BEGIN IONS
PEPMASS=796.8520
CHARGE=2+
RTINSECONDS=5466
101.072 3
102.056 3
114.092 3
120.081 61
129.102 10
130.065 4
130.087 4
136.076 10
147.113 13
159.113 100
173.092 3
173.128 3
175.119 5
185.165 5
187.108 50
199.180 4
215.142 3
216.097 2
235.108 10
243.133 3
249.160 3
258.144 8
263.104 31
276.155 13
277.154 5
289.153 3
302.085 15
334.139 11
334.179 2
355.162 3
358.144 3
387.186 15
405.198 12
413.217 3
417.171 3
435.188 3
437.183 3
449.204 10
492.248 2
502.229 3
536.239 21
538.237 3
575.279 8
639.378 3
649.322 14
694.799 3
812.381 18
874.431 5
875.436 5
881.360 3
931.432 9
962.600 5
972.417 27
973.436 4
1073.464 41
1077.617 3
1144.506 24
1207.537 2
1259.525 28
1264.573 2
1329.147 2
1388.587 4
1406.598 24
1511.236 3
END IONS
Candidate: SVFDATC[+57.0215]YLMEEK - confident
Elemental formula: C69H105N15O24S2 | Calculated mass: 1591.6898 Da | Precursor mass error: -0.2 ppm | Bonds covered: 11 of 12 | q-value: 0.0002 | Residues whose order the peaks leave open: S1-V2
Assigned peaks: 102.06 imm E, 120.08 imm F, 129.10 y1-H2O, 130.09 y1-NH3, 136.08 imm Y, 147.11 y1, 159.11 a2, 173.09 int(AT), 187.11 b2, 235.11 int(FD-CO), 249.16 int(YL-CO), 258.14 y2-H2O, 263.10 int(FD), 276.16 y2, 277.15 int(YL), 334.14 int(FDA), 334.18 b3, 387.19 y3-H2O, 405.20 y3, 435.19 int(FDAT), 437.18 int(C[+57.0215]YL), 449.20 b4, 502.23 b5-H2O, 536.24 y4, 538.24 int(TC[+57.0215]YL), 649.32 y5, 694.80 y11-H2O++, 812.38 y6, 972.42 y7, 1073.46 y8, 1144.51 y9, 1259.53 y10, 1388.59 y11-H2O, 1406.60 y11

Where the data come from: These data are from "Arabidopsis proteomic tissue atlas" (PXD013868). Organism: Arabidopsis thaliana. Recorded for this sample: strain: Columbia-0; genotype: wild type. Peptides were produced with trypsin as the protease. Fragmentation was carried out by HCD, with Q Exactive HF as the instrument.